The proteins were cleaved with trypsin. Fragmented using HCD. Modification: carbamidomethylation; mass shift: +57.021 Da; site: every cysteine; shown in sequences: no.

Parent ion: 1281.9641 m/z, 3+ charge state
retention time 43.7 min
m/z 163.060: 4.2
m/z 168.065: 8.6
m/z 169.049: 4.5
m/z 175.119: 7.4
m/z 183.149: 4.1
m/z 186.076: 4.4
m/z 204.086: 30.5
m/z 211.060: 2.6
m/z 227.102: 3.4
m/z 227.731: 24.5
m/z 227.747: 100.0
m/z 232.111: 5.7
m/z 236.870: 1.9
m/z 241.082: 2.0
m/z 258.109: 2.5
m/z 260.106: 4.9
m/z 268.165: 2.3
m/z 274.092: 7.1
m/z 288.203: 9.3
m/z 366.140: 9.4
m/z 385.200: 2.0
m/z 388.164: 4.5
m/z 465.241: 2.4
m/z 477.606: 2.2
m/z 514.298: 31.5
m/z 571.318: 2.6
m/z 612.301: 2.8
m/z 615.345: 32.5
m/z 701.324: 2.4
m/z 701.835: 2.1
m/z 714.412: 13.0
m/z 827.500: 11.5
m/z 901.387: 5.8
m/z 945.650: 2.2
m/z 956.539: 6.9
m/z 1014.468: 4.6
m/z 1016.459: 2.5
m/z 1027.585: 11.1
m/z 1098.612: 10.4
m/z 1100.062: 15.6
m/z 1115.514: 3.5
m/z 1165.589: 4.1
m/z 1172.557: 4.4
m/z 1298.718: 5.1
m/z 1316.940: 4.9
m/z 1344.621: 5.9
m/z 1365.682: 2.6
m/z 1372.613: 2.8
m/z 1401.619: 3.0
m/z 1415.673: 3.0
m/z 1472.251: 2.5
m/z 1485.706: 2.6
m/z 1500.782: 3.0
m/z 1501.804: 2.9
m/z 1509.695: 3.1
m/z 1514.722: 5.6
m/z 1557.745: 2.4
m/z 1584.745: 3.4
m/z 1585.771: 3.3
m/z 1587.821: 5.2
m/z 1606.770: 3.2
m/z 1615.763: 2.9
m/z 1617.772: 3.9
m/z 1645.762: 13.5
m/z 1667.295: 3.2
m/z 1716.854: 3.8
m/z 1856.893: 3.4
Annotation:
- y1+, 175.12
- y2+, 288.20
- y4+, 514.30
- y5+, 615.35
- y6+, 714.41
- y7+, 827.50
- y8+, 956.54
- y9+, 1027.59
- y10+, 1098.61
- y12+, 1298.72
- y14+, 1500.78
- y15+, 1587.82
- y16+, 1716.85
- y21++, 1100.06
- y22++, 1165.59
- y28++, 1472.25
- b2+, 260.11
- b3+, 388.16
- b8+, 901.39
- b9+, 1014.47
- b10+, 1115.51
- b12+, 1344.62
- b14+, 1514.72
- b15+, 1645.76
- a2+, 232.11
- a15+, 1617.77
- int PE, 227.10
- int QE, 258.11
- int PLG, 268.17
- int PLGSQE, 612.30
Best candidate: CVQAQEGQLTTQGLMPLGSQESSDSLAAEIVTPEIR, 99%
Elemental formula: C160H267N45O60S2
Theoretical neutral mass: 3842.8666 Da
Share of listed intensity explained: 47%
Backbone bonds with an ion: 21 of 35
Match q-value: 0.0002
Order taken from the database: C1-V2, A4-Q8, T11-Q12, G13-L14, P16-Q20, S23-D24, S25-L26, P33-E34